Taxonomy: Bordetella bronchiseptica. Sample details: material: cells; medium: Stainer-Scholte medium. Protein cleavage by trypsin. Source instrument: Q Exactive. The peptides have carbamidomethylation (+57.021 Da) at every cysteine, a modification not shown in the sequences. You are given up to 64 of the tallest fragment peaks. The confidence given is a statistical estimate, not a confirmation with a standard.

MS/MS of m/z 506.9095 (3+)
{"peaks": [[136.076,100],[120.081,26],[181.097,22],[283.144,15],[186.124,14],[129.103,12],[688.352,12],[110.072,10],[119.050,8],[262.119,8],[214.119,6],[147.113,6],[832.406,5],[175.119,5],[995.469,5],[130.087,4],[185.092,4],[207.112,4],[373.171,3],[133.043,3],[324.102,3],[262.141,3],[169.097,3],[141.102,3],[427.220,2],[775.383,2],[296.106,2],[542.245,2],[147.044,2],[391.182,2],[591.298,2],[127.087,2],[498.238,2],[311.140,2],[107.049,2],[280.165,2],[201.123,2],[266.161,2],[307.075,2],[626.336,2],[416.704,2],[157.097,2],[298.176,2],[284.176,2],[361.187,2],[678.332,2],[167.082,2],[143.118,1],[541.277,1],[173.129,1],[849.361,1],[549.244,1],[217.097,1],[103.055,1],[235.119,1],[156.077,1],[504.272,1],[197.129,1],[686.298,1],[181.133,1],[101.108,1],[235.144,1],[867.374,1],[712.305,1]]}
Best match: YFNVYGPHEQHK
Estimated confidence: 0.99
Other contenders: n/a
Calculated monoisotopic mass: 1517.7052 Da
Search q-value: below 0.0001
Protein match: ADP-L-glycero-D-manno-heptose-6-epimerase (hldD, Q7WGU9)
Location: 165-176
Protein's organism: Bordetella bronchiseptica
Stretches of unproven order: Y1-F2, N3-V4, E9-Q10
Interpreted peaks:
immonium K 101.108
immonium H 110.072
immonium F 120.081
y1-H2O 129.103
y1-NH3 130.087
immonium Y 136.076
y1 147.113
internal-NV-CO 186.124
internal-NV 214.119
internal-PH 235.119
internal-FN 262.119
y2-H2O 266.161
a2 283.144
y2 284.176
b2 311.140
internal-FNV 361.187
y7++ 416.704
y8++ 498.238
y4 541.277
y5 678.332
y6 775.383
y7 832.406
y8 995.469